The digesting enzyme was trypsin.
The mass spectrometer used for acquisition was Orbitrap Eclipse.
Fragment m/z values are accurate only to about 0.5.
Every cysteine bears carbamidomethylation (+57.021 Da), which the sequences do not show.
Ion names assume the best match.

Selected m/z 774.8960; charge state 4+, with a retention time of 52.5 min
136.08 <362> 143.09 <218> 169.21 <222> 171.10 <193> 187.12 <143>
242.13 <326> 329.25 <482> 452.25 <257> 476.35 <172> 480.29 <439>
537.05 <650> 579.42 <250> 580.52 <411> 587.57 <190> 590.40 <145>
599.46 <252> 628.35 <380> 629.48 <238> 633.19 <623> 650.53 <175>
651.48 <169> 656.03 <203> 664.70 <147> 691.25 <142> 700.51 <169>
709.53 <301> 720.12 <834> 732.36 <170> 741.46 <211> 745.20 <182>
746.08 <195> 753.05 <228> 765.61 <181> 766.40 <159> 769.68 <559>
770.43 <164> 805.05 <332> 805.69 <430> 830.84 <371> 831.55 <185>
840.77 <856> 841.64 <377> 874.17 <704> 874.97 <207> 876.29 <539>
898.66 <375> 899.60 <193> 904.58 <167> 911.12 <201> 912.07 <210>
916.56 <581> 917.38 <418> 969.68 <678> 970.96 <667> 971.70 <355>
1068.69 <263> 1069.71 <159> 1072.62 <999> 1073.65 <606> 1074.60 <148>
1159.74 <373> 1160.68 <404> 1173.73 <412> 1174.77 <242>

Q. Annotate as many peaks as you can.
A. 329.25 y3 +GPR, 628.35 y6 +PSD, 741.46 y7 +L, 1173.73 y11, 587.57 y11++, 656.03 y12++ +H, 720.12 y14++ +GA, 769.68 y15++ +V, 805.05 y16++ +A, 537.05 y16+++, 840.77 y17++ +A, 876.29 y18++ +A, 830.84 y26+++, 874.17 y27+++ +E, 916.56 y28+++ +Q, 970.96 y29+++ +Y, 187.12 b2 +GE, 709.53 b14++, 745.20 b15++ +A, 169.21 b2-H2O, 136.08 immonium Y, 1174.77 y11 M+1

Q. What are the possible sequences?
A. GEYQESRPLGASAAAAVGAHPVHVLPSDGPR
Match confidence: 0.99
Also possible: none close

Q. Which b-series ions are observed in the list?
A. b2, b14 and b15.

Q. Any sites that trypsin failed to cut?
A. There are none.